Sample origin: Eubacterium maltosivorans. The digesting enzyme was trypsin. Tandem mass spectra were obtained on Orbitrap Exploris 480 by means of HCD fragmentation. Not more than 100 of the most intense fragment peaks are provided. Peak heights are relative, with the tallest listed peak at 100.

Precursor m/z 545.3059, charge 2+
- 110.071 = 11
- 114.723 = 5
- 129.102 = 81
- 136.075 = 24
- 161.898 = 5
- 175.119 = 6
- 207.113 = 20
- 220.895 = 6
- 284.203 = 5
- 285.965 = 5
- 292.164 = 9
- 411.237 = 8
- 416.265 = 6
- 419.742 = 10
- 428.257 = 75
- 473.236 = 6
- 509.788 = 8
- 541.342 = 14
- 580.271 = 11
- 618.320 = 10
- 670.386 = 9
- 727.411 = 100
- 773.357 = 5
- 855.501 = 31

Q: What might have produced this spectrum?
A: AYKGEIPGVR (prob. 99%)

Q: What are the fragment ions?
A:
  136.075 immonium Y
  175.119 y1
  207.113 a2
  292.164 int YK
  411.237 y4-NH3
  419.742 y8-NH3 2+
  428.257 y4
  509.788 y9 2+
  541.342 y5
  670.386 y6
  727.411 y7
  855.501 y8

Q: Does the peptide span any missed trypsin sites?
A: No cut occurred after K3, so the count is 1.

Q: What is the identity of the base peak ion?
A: Assignment for m/z 727.411: y7, i.e. the last 7 residues (GEIPGVR), charge 1+.

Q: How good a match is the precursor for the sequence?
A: Calculated m/z: 545.3062; error: -0.5 ppm.